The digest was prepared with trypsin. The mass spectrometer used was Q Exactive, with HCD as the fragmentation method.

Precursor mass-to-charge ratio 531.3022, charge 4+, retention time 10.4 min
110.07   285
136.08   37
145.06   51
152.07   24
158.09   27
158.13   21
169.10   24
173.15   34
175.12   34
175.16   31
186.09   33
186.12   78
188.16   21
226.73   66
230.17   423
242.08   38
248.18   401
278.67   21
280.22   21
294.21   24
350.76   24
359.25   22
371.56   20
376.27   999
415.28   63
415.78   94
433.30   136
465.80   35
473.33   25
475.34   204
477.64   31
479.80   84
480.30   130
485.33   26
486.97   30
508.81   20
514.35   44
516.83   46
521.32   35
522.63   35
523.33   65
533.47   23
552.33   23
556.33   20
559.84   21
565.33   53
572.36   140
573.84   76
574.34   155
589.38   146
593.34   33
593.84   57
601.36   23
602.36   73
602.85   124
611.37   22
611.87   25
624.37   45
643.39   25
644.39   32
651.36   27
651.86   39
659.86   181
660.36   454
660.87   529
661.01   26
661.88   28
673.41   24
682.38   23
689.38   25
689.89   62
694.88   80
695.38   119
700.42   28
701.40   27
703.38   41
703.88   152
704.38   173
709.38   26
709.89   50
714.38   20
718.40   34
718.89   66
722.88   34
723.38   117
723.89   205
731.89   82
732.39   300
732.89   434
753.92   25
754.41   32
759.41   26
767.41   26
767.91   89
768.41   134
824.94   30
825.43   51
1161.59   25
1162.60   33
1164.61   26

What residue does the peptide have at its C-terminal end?
That is lysine (K).

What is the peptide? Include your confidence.
[TMT6plex]-K[TMT6plex]LEETSGDSGANVK[TMT6plex]
Conf.: confident, 99%

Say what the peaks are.
whole tag 230.17, b_1^2 294.21, b_2^2 350.76, y_1-17 359.25, y_1 376.27, b_3^2 415.28, y_2 475.34, b_4^2 479.80, b_5-18^2 521.32, y_3-17 572.36, b_6^2 573.84, y_3 589.38, b_7-18^2 593.34, b_7-17^2 593.84, b_7^2 602.36, y_4-17 643.39, b_8^2 659.86, y_5-17 700.42, b_9^2 703.38, b_10-18^2 722.88, b_10^2 731.89, b_11^2 767.41, y_10 1164.61